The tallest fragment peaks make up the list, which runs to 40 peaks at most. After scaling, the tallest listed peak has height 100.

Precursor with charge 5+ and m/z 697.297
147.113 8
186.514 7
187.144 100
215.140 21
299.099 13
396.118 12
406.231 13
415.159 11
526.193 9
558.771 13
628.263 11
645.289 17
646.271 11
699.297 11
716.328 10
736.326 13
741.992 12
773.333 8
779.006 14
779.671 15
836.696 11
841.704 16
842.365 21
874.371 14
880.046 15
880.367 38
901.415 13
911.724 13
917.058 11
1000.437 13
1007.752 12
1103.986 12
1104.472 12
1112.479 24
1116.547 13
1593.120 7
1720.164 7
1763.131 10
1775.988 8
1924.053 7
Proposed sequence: TLN(deam)GGSDAQDGNQPQHNGESNEDSKDNHEASTK
Certainty: 80%
Lower-ranked matches: something else (prob. 20%)
Observed mass: 3481.449 Da
Fragment annotation: {"187.144": "a2", "1112.479": "y20^2+", "215.140": "b2", "841.704": "y23^3+", "880.046": "y24^3+", "874.371": "y16^2+", "558.771": "y10^2+", "901.415": "y8", "406.231": "y4", "1116.547": "y10", "741.992": "y20^3+", "1103.986": "y20-NH3^2+", "699.297": "b8-H2O", "628.263": "b7-H2O", "415.159": "internal-QDGN", "646.271": "b7", "147.113": "y1"}

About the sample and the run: Organism: Homo sapiens. Experimental condition: clinical group: histologically normal; time: adult; material: CD8+ T cells; extract: SDS-PAGE gel protein fractionation; method: gel fractionation, LTQ Orbitrap Elite; fraction: 11. Digestion: trypsin. Method used for fragmentation: HCD.